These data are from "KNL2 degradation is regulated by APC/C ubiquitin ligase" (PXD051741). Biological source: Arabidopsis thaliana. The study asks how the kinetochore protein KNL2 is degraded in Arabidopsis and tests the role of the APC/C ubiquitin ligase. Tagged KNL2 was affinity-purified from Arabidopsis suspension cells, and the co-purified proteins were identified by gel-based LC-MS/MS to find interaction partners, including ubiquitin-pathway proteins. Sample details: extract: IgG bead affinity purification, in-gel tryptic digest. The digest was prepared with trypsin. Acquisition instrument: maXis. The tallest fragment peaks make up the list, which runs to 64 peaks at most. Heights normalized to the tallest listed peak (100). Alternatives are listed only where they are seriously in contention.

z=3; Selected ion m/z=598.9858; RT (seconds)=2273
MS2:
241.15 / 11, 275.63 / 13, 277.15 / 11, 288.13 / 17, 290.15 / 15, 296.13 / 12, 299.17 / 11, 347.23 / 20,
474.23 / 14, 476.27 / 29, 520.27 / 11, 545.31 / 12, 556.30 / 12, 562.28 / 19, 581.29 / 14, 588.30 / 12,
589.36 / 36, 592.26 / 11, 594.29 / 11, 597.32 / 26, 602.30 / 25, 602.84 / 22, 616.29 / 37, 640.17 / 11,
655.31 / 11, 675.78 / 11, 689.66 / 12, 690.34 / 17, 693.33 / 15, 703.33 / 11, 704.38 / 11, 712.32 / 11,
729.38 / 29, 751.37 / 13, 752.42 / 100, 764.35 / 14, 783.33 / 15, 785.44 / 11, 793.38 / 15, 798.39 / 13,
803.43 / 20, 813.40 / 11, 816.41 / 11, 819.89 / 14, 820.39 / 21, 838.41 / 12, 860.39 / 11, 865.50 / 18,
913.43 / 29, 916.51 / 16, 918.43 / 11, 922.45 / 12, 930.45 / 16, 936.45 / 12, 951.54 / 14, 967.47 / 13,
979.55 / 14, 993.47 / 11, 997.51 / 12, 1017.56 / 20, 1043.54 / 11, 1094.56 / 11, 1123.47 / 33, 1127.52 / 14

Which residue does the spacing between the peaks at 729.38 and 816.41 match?
The residue matching the gap of 87.03 is serine (S), residue mass 87.03.

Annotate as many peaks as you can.
752.42 y_6
616.29 b_5
589.36 y_5
913.43 b_8-17
476.27 y_4
729.38 b_6
347.23 y_3
865.50 y_7
930.45 b_8
979.55 y_8
798.39 b_7-18
816.41 b_7
1043.54 b_9

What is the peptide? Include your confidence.
1. KKEDDISNIYLESLK | 0.99